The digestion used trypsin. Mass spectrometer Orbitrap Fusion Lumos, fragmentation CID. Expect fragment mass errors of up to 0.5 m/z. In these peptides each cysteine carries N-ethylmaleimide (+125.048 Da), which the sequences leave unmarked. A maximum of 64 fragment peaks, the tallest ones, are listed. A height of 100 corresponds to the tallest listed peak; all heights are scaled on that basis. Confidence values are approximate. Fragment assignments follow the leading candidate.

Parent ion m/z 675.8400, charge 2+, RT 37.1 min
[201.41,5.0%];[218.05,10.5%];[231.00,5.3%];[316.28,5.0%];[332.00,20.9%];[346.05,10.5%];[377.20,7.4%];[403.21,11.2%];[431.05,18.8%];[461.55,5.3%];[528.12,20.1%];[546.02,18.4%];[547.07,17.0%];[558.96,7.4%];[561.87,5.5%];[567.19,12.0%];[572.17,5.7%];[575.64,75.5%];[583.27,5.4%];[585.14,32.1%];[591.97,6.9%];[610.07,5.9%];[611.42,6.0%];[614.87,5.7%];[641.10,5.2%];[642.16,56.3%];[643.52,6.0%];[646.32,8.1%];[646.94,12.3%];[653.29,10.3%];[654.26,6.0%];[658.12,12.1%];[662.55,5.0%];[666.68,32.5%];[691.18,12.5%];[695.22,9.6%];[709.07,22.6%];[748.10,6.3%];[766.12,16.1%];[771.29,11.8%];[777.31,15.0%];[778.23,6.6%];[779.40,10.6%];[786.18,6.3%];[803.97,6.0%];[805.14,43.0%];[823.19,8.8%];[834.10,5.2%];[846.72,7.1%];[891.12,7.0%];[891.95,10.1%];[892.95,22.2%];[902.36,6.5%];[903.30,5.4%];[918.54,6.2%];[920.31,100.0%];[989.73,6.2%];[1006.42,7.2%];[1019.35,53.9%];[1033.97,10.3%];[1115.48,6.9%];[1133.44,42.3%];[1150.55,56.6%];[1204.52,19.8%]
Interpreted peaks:
y2	218.05
y6	585.14
y7	642.16
y9	920.31
y10	1019.35
y11	1150.55
y11++	575.64
b3	332.00
b5	546.02
b6	709.07
b7	766.12
b8	823.19
b11	1133.44
b12	1204.52
b6-H2O	691.18
b7-H2O	748.10
b11-H2O	1115.48
y8++ or a4	403.21
y4 or b4	431.05
y5 or b5-H2O	528.12
y8 or b8-H2O	805.14
p-H2O++	666.68
Likeliest peptide: TVMVDYGGPNVAK [very high, 99%]
Modifications: none; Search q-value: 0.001; Measured neutral mass: 1349.665 Da; Order not fixed by the main ion series: T1-V2, P9-V11